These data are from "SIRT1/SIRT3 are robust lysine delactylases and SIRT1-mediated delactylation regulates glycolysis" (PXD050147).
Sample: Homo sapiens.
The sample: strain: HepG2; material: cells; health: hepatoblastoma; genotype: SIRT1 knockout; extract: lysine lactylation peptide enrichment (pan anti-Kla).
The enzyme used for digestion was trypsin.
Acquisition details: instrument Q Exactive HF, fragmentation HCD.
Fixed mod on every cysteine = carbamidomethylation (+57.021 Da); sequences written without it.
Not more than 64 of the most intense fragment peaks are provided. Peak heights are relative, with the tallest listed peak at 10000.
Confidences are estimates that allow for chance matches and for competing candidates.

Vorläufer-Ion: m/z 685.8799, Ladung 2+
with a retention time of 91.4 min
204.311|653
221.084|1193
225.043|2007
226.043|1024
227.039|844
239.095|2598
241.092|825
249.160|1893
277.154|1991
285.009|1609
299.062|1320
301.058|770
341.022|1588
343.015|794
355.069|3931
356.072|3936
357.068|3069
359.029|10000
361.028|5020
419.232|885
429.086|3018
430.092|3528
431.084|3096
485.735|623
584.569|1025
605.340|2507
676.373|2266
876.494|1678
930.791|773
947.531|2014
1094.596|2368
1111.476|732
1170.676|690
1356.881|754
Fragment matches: y(5) (605.340); y(6) (676.373); y(7) (876.494); y(8) (947.531); y(9) (1094.596); b(2) (277.154); a(2) (249.160)
Candidate: YLFAK(lac)AGYPLR
Match confidence: 90%
PTMs: lactylation on K5
Theoretical neutral mass: 1369.7394 Da
Precursor mass error: +4.2 ppm
Bonds covered: 5 of 10
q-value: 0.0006
Protein match: Protein ITPRID2 (ITPRID2, P28290)
Protein positions: 725-735
Species: Homo sapiens
Residues the ladder does not order: Y1-L2, G7-R11